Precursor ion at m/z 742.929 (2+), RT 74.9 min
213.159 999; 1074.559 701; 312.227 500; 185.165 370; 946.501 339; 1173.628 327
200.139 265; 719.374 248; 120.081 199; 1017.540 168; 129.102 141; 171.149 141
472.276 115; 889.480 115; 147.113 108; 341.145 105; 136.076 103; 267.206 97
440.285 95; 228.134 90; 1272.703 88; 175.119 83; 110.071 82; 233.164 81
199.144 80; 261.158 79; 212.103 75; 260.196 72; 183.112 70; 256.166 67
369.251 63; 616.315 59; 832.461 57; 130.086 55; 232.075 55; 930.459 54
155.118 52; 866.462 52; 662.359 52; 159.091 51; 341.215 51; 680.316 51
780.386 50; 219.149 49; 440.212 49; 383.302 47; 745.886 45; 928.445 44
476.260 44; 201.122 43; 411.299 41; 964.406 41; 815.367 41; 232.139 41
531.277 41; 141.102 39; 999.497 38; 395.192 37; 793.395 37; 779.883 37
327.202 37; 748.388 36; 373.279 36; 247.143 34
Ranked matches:
1. VLVVGAGGIGC(+57.02)EILK - almost certain, 99%
Formula: C66H117N17O19S
Calculated monoisotopic mass: 1483.8432 Da
Backbone bonds with an ion: 12 of 14
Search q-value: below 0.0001
Organism: Nasonia vitripennis
Precursor neutral mass: 1483.843 Da
Stretches of unproven order: V1-L2, C11-E12
Explained peaks:
129.102 y1-H2O
130.086 y1-NH3
147.113 y1
171.149 int VV-CO
185.165 a2
199.144 int VV
213.159 b2
228.134 int VGA
256.166 int VVG
260.196 y2
312.227 b3
327.202 int VVGA
369.251 int LVVG
373.279 y3
383.302 a4
411.299 b4
662.359 y5
719.374 y6
832.461 y7
889.480 y8
946.501 y9
1017.540 y10
1074.559 y11
1173.628 y12
1272.703 y13

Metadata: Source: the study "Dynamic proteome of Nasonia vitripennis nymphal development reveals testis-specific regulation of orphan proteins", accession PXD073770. Sample source (organism): Nasonia vitripennis. Protein cleavage by trypsin. Spectra were acquired on Q Exactive HF.